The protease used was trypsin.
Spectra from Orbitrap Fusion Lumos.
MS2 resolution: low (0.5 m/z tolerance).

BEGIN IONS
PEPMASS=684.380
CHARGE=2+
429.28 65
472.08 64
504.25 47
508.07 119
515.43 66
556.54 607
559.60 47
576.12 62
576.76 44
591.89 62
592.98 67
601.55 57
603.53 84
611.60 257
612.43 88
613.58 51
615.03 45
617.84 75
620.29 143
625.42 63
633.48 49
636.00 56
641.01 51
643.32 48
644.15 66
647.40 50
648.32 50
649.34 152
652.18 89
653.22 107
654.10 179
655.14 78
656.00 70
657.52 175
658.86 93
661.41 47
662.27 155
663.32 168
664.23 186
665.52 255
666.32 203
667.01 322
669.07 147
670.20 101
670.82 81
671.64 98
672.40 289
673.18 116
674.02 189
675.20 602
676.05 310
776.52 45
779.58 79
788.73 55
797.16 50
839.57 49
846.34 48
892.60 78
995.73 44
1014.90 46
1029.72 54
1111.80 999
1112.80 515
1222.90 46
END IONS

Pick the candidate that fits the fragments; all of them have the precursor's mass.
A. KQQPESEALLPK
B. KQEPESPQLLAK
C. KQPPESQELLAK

C, i.e. KQPPESQELLAK. Matched b and y ions per candidate: 5 for A, 7 for B and 9 for C.

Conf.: 0.90
Labelled peaks: [(508.07, "y9 2+"), (556.54, "y10 2+"), (611.60, "b11 2+ or y11-H2O 2+"), (620.29, "y11 2+"), (649.34, "b6-H2O"), (675.20, "precursor-H2O 2+"), (1111.80, "y10"), (1112.80, "y10 isotope")]